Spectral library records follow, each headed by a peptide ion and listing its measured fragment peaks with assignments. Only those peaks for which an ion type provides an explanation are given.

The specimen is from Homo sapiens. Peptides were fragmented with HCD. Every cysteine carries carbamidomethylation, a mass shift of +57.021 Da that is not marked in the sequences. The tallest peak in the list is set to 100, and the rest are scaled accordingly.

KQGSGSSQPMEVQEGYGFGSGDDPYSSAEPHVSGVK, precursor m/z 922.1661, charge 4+
723.416/100 = y7,760.361/77 = b8,1357.680/46 = y13,
895.409/42 = y18^2 isotope,390.234/40 = y4,1097.559/39 = y11,
358.144/35 = internal PME,894.911/34 = y18^2,996.950/32 = y20^2,
1010.529/32 = y10,679.843/31 = y13^2 isotope,1117.498/29 = b11,
1216.557/25 = b12,679.341/25 = y13^2,136.076/25 = imm. Y,
1107.004/21 = y22^2,559.256/21 = b11^2,988.441/19 = b10,
968.434/18 = y19^2,743.342/18 = b8-NH3,129.103/18 = y1-H2O,
866.890/17 = b17-H2O^2,852.456/17 = y8,457.213/15 = internal PMEV,
822.880/14 = y16^2,866.398/14 = y17^2,229.100/13 = internal PM,
489.303/13 = y5,885.903/12 = y18-H2O^2,1171.518/12 = y23^2,
429.211/11 = b9^2,120.081/11 = imm. F,228.134/11 = internal VQ,
714.312/11 = internal PMEVQE,585.269/10 = internal PMEVQ
Match confidence: 99%